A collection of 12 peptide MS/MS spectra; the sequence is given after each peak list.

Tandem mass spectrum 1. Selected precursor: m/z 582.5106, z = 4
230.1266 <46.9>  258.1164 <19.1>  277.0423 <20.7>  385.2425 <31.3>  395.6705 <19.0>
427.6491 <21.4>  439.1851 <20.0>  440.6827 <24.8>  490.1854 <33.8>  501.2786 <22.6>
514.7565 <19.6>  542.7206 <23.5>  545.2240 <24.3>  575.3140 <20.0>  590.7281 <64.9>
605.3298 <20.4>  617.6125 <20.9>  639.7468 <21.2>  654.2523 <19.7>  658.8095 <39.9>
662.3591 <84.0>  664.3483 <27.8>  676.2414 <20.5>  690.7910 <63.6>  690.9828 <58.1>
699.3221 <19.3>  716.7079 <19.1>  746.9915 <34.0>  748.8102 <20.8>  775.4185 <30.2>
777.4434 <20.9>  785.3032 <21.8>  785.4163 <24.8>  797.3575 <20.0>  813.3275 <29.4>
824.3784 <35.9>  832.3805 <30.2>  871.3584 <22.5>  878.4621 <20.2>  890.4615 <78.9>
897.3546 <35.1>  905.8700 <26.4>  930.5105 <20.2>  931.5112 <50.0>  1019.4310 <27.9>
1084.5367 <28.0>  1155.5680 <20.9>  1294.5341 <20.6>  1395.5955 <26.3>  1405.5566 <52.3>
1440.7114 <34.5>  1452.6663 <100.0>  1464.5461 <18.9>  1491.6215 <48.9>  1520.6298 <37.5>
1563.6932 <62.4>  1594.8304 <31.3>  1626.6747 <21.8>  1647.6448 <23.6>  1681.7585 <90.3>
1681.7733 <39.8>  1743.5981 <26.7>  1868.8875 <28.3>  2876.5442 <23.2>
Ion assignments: 575.3140 is y4 | 662.3591 is y5 | 890.4615 is y7 | 1084.5367 is y9 | 1155.5680 is y10 | 1452.6663 is y12 | 1681.7733 is y14 | 1563.6932 is y13-NH3 | 832.3805 is y14-H2O++ | 1647.6448 is b14-H2O | 230.1266 is a2
Candidate: AWDSWTQHC[+57.0215]AGHDLSEWLK
Probability correct: 0.90
Elemental formula: C104H143N29O31S; Mass error: -4.0 ppm; Order taken from the database: A1-W5, T6-Q7, H8-C9, G11-H12, D13-L14, E16-K19

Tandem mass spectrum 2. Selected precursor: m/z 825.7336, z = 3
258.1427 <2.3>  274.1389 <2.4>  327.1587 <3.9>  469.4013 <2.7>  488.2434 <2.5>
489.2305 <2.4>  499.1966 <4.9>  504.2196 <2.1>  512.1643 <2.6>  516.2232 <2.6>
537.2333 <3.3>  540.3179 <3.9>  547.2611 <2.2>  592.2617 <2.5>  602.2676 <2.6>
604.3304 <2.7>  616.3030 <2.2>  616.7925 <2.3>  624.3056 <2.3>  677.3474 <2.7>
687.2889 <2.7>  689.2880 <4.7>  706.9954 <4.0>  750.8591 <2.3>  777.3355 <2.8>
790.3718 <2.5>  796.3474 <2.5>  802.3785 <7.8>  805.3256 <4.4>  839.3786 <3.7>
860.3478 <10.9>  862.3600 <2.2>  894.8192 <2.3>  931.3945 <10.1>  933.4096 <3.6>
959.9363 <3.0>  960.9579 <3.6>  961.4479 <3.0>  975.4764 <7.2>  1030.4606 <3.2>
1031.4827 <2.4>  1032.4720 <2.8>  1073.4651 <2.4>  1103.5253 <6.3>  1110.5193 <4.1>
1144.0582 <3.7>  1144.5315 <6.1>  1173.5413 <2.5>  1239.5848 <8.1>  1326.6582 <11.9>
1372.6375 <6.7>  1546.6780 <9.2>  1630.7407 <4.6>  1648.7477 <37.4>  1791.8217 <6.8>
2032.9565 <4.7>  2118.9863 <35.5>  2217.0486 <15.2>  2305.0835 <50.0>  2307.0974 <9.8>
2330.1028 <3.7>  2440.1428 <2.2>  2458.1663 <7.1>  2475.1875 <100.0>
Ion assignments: 274.1389 is y5++ | 975.4764 is y9 | 488.2434 is y9++ | 1103.5253 is y11 | 616.7925 is y12++ | 959.9363 is y18++ | 2118.9863 is y20 | 2305.0835 is y22 | 258.1427 is b3 | 1372.6375 is b13 | 750.8591 is b15++ | 1144.0582 is y22-H2O++ | 1144.5315 is y22-NH3++ | 2475.1875 is p
Candidate: AVSVSIQDKEGEEGAGNKEEAAEK
Probability correct: 0.90
Elemental formula: C101H167N29O43; Mass error: +0.7 ppm; Order taken from the database: A1-V2, S5-I6, Q7-E12, G14-A15, G16-E19, E20-K24

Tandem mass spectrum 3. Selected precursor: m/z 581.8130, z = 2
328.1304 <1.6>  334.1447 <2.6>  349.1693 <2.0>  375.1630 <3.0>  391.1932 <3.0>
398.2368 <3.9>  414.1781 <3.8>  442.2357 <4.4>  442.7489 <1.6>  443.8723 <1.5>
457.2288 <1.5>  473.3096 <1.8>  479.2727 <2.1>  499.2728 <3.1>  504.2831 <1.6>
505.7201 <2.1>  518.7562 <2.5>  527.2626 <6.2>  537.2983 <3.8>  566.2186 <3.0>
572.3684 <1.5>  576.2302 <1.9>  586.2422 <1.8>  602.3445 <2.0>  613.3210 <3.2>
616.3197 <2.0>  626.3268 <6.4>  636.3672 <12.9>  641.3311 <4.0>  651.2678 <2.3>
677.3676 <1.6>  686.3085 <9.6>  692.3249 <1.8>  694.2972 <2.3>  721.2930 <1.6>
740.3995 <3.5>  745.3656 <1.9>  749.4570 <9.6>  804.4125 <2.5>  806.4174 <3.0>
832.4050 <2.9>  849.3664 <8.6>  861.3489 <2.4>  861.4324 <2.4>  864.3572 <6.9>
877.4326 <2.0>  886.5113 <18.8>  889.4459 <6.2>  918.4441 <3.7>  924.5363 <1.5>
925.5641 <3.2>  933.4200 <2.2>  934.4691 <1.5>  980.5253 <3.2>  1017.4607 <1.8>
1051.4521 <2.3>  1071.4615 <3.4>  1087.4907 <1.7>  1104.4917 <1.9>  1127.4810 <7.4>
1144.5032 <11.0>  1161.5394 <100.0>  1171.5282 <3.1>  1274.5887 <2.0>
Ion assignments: 537.2983 is y4 | 636.3672 is y5 | 749.4570 is y6 | 886.5113 is y7 | 414.1781 is b3 | 527.2626 is b4 | 626.3268 is b5 | 499.2728 is y8-H2O++
Candidate: FEHIVYQVK
Probability correct: 0.98
Elemental formula: C56H83N13O14; Mass error: -5.8 ppm; Order taken from the database: F1-E2, Y6-K9

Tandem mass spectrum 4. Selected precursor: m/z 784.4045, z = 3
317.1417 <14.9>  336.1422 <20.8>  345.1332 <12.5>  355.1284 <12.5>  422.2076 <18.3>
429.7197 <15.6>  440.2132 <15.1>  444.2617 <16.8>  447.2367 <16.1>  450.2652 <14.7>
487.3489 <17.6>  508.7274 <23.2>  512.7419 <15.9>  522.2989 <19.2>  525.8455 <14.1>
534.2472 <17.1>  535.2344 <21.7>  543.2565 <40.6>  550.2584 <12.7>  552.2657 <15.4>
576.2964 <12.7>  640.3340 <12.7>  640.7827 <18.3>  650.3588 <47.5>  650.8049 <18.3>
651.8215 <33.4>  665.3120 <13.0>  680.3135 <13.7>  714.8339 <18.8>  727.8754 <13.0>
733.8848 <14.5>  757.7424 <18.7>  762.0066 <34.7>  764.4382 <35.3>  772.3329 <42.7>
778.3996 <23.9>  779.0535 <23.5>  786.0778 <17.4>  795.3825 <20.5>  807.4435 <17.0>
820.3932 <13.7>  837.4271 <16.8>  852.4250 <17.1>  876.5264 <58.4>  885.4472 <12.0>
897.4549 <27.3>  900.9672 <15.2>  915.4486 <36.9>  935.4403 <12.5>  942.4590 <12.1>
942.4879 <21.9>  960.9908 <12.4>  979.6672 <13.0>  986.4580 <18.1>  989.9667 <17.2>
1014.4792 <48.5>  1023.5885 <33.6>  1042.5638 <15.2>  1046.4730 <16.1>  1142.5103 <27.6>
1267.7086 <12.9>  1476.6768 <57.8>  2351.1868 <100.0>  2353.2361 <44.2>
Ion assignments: 522.2989 is y4 | 650.3588 is y5 | 876.5264 is y7 | 1023.5885 is y8 | 733.8848 is y12++ | 534.2472 is b5 | 772.3329 is b7 | 885.4472 is b8 | 1014.4792 is b9 | 543.2565 is b10++ | 1142.5103 is b11 | 915.4486 is b16++ | 900.9672 is y15-NH3++ | 778.3996 is p-H2O+++ | 2351.1868 is p | 447.2367 is WFL internal
Candidate: HQNPGHTLEAGWFLLQYALR
Probability correct: 0.90
Elemental formula: C109H159N31O28; Mass error: -2.3 ppm; Order taken from the database: H1-G5, H6-T7, Y17-R20

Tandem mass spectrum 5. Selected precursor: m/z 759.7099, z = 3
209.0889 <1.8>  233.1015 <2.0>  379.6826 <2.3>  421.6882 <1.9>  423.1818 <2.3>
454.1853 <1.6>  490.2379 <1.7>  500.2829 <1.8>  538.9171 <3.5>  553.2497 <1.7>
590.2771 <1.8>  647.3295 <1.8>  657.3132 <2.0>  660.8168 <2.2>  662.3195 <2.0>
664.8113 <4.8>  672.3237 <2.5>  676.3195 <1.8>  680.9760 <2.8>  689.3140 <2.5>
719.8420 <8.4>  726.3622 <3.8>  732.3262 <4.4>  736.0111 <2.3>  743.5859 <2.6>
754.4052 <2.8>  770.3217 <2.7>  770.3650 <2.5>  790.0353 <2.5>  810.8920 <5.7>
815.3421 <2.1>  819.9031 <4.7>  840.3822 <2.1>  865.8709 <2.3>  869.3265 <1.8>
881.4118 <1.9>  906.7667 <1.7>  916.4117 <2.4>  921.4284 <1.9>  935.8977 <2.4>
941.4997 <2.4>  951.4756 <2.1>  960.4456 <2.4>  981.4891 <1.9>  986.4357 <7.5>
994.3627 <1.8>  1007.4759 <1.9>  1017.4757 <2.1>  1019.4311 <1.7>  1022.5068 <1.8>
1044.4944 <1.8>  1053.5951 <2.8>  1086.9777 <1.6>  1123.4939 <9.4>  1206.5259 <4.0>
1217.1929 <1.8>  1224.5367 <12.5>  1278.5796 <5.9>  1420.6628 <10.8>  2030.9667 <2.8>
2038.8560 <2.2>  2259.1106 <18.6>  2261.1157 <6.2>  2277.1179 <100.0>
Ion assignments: 726.3622 is y6 | 1053.5951 is y9 | 657.3132 is b5 | 986.4357 is b8 | 1123.4939 is b9 | 1224.5367 is b10 | 719.8420 is b12++ | 819.9031 is b14++ | 553.2497 is b9-H2O++ | 1206.5259 is b10-H2O | 660.8168 is b11-NH3++ | 1420.6628 is b12-H2O | 810.8920 is b14-H2O++ | 2277.1179 is p
Candidate: LREEEEEAHTLTISIYDTK
Probability correct: 0.90
Elemental formula: C98H157N25O37; Mass error: -4.1 ppm; Order taken from the database: L1-E5, E6-A8, L11-T12, I15-K19

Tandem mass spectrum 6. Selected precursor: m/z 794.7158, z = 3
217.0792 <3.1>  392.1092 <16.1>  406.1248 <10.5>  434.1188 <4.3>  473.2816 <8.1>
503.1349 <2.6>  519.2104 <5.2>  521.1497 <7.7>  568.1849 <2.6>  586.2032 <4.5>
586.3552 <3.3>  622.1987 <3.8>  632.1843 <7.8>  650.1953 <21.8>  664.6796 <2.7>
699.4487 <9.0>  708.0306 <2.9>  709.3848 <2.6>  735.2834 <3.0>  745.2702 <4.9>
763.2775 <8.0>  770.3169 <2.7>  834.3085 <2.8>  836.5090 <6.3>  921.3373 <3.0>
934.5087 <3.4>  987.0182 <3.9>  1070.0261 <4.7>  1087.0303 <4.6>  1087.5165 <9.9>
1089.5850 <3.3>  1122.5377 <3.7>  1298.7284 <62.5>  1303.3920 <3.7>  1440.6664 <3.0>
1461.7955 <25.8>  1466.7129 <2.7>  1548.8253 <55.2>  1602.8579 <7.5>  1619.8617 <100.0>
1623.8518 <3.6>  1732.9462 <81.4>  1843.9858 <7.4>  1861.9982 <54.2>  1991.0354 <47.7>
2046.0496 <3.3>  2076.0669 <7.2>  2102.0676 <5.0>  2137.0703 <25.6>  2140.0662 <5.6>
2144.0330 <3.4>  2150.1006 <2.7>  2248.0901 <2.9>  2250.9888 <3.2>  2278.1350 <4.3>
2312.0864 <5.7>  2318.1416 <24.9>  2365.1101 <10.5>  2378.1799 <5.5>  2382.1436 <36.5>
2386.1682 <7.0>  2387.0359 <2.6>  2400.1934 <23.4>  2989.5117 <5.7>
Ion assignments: 473.2816 is y4 | 699.4487 is y6 | 836.5090 is y7 | 1298.7284 is y11 | 1461.7955 is y12 | 1548.8253 is y13 | 1619.8617 is y14 | 1732.9462 is y15 | 1861.9982 is y16 | 1991.0354 is y17 | 392.1092 is b3 | 521.1497 is b4 | 650.1953 is b5 | 763.2775 is b6 | 834.3085 is b7 | 921.3373 is b8 | 1843.9858 is y16-H2O | 987.0182 is y17-H2O++ | 632.1843 is b5-H2O | 745.2702 is b6-H2O | 770.3169 is b7-CH4SO | 2144.0330 is b19-CH4SO | 217.0792 is a2 | 622.1987 is a5 | 735.2834 is a6 | 2382.1436 is p | 406.1248 is EM[+15.9949]E internal | 519.2104 is M[+15.9949]EEL internal
Candidate: DEM[+15.9949]EELASYPLDHHLIQLGR
Probability correct: 0.99
Elemental formula: C103H160N28O35S; Mass error: -2.8 ppm; Order taken from the database: D1-M3, P10-H13, Q17-R20

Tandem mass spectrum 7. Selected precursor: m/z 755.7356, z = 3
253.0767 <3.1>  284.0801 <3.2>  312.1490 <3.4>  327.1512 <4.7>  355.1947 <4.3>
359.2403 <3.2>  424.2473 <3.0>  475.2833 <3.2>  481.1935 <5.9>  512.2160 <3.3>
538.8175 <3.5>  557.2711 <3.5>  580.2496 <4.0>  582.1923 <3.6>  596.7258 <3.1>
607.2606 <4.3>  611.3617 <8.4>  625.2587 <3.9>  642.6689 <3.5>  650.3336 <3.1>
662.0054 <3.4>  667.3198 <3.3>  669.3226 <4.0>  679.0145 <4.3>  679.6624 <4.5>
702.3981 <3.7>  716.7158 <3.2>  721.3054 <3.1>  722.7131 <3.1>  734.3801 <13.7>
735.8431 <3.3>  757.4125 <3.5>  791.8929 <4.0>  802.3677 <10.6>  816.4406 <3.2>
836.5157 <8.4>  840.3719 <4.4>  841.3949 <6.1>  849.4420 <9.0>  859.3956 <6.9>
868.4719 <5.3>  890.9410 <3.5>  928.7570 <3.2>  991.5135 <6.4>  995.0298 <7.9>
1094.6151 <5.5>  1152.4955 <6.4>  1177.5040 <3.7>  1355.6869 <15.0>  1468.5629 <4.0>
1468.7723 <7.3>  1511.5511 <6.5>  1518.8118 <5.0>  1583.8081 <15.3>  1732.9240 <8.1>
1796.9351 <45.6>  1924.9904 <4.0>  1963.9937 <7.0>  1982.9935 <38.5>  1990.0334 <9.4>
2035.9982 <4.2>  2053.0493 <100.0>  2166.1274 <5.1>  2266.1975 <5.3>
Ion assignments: 611.3617 is y5 | 836.5157 is y7 | 734.3801 is y13++ | 791.8929 is y14++ | 1796.9351 is y16 | 1924.9904 is y17 | 991.5135 is y18++ | 2053.0493 is y19 | 2166.1274 is y20 | 722.7131 is y20+++ | 1518.8118 is y14-CH4SO | 1732.9240 is y16-CH4SO | 1963.9937 is y18-H2O | 2035.9982 is y19-NH3 | 355.1947 is EPK internal
Candidate: VLAGQTLDINM[+15.9949]AGEPKPNRPK
Probability correct: 0.90
Elemental formula: C97H165N29O31S; Mass error: -4.3 ppm; Order taken from the database: T6-L7, I9-E14, P15-K16, P17-K21

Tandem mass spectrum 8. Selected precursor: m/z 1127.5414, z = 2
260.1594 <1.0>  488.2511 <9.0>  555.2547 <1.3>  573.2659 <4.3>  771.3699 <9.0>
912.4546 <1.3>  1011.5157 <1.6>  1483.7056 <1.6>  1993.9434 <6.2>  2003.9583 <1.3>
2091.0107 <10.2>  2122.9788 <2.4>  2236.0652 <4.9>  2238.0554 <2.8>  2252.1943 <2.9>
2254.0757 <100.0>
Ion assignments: 260.1594 is y2 | 488.2511 is y4 | 771.3699 is y7 | 1993.9434 is y19 | 2091.0107 is y20 | 573.2659 is b6 | 912.4546 is b9 | 1011.5157 is b10 | 1483.7056 is b14 | 2122.9788 is b20 | 555.2547 is b6-H2O | 2254.0757 is p
Candidate: YPPGGTPLEVNKDDPGEPMQL
Probability correct: 0.90
Elemental formula: C99H152N24O34S; Mass error: +2.6 ppm; Order taken from the database: P3-T6, P7-E9, N11-D14, P15-E17, P18-M19

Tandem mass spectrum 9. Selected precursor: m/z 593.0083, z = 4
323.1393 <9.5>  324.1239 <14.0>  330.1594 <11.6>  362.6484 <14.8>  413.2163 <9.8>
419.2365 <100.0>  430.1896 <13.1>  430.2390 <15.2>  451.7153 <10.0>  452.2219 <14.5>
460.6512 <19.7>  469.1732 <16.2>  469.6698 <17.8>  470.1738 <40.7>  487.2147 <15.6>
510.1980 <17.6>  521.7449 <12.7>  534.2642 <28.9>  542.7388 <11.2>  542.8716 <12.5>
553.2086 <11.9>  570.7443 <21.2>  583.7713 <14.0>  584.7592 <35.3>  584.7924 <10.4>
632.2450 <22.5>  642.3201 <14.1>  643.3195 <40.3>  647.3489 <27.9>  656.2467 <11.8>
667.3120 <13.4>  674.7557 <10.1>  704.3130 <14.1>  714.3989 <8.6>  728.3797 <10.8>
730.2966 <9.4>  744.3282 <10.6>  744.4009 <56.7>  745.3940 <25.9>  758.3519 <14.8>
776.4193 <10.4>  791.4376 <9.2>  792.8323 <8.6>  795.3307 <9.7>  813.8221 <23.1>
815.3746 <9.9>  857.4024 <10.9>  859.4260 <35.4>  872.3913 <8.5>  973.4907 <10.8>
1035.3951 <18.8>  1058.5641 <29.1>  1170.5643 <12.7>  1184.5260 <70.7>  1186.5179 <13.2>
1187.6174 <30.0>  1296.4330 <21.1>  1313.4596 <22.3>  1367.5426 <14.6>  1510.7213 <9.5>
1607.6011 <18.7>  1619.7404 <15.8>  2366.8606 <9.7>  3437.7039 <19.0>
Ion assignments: 419.2365 is y3 | 534.2642 is y4 | 647.3489 is y5 | 744.4009 is y6 | 859.4260 is y7 | 1058.5641 is y9 | 667.3120 is y11++ | 469.1732 is b8++ | 1607.6011 is b14-H2O | 430.1896 is DAKD internal
Candidate: C[+57.0215]VC[+57.0215]HGHADVC[+57.0215]DAKDPLDPFR
Probability correct: 0.90
Elemental formula: C98H149N31O32S3; Mass error: -4.5 ppm; Order taken from the database: C1-D8, C10-D11, A12-K13, P18-R20

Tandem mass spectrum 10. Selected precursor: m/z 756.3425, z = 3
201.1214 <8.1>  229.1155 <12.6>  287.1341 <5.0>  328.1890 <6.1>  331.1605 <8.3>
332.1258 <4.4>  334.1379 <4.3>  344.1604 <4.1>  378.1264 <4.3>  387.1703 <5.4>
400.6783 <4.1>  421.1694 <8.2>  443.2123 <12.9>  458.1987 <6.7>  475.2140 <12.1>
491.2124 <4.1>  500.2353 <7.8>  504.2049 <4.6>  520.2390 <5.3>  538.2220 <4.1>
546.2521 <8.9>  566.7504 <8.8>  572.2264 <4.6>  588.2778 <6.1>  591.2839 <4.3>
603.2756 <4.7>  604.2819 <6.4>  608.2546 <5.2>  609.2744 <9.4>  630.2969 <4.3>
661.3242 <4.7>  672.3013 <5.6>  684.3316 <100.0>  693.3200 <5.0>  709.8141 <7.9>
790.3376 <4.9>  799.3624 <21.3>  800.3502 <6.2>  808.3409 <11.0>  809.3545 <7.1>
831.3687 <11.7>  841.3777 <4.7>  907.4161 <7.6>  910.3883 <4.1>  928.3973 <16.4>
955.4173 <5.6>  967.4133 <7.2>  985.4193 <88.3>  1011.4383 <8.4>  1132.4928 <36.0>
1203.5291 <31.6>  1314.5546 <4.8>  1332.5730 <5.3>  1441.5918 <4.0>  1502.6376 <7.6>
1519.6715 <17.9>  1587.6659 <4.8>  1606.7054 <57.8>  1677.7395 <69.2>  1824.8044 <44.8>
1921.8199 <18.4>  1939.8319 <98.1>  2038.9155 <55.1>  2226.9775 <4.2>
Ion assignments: 684.3316 is y6 | 799.3624 is y7 | 928.3973 is y8 | 985.4193 is y9 | 1132.4928 is y10 | 566.7504 is y10++ | 1203.5291 is y11 | 709.8141 is y13++ | 1519.6715 is y14 | 1606.7054 is y15 | 1677.7395 is y16 | 1824.8044 is y17 | 1939.8319 is y18 | 2038.9155 is y19 | 229.1155 is b2 | 328.1890 is b3 | 443.2123 is b4 | 661.3242 is b6 | 910.3883 is y8-H2O | 967.4133 is y9-H2O | 1314.5546 is y12-NH3 | 1502.6376 is y14-NH3 | 1921.8199 is y18-H2O | 1011.4383 is y19-NH3++ | 201.1214 is a2 | 287.1341 is SQA internal | 334.1379 is DFA internal | 421.1694 is DFAS internal
Candidate: DLVDFASTSQAFGEDPSSHEK
Probability correct: 0.99
Elemental formula: C97H143N25O38; Mass error: +1.4 ppm; Order taken from the database: D1-L2, S9-Q10, P16-K21

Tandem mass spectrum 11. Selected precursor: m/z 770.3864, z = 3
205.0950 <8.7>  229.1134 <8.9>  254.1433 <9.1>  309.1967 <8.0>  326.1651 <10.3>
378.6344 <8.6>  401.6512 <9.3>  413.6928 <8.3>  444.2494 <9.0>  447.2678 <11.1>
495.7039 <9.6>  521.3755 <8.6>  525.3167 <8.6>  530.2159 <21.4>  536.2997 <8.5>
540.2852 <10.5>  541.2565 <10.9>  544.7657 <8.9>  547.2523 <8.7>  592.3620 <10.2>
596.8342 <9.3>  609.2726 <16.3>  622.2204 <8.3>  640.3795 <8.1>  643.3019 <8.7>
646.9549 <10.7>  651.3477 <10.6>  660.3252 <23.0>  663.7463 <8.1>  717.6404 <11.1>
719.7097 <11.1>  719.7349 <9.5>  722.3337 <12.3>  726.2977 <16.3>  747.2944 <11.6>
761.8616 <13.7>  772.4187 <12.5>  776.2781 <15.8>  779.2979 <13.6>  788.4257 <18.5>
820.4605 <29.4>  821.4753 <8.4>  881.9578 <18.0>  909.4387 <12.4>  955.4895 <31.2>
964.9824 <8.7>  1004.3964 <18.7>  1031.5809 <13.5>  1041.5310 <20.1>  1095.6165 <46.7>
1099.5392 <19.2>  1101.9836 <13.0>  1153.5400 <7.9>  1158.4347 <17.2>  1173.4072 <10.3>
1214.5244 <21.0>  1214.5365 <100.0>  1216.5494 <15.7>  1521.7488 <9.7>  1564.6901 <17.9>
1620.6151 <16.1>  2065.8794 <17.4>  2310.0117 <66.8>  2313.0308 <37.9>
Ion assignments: 776.2781 is y5 | 1004.3964 is y7 | 1214.5365 is y9 | 1521.7488 is y12 | 881.9578 is y14++ | 955.4895 is y15++ | 547.2523 is b5 | 660.3252 is b6 | 788.4257 is b7 | 1095.6165 is b10 | 596.8342 is b11++ | 530.2159 is b5-NH3 | 643.3019 is b6-NH3
Candidate: LDGNFLKPPIPLDLM[+15.9949]M[+15.9949]C[+57.0215]FR
Probability correct: 0.90
Elemental formula: C104H165N25O28S3; Mass error: -1.9 ppm; Order taken from the database: L1-N4, P8-I10, D13-L14, M15-R19

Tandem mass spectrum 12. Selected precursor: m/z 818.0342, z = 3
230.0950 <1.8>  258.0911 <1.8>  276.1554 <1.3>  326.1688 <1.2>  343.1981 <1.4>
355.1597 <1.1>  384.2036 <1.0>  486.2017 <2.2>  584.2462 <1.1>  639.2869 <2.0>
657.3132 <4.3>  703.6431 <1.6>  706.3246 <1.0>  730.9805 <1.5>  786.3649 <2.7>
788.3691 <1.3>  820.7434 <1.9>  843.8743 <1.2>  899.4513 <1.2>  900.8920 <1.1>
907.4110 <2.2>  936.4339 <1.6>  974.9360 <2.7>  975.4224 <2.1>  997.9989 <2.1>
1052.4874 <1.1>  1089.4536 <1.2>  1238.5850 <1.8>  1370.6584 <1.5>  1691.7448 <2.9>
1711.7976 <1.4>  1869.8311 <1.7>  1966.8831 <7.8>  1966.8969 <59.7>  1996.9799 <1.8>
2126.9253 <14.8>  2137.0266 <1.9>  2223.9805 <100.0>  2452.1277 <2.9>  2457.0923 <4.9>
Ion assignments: 276.1554 is y2 | 786.3649 is y6 | 899.4513 is y7 | 1869.8311 is y17 | 1966.8969 is y18 | 2126.9253 is y19 | 2223.9805 is y20 | 326.1688 is b3 | 486.2017 is b4 | 907.4110 is b17++ | 974.9360 is y18-H2O++ | 230.0950 is PC[+57.0215]-CO internal | 258.0911 is PC[+57.0215] internal
Candidate: DLPC[+57.0215]PGTC[+57.0215]SVQGGSHIFTFDEK
Probability correct: 0.90
Elemental formula: C105H158N28O36S2; Mass error: -1.1 ppm; Order taken from the database: D1-L2, G6-H15, T18-D20, E21-K22

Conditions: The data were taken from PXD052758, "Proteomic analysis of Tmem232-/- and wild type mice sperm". Taxonomy: Mus musculus. Cleavage enzyme: trypsin. Source instrument: timsTOF Pro. These are deconvoluted peaks, so an ion of higher charge, the precursor included, can appear at its 1+ m/z.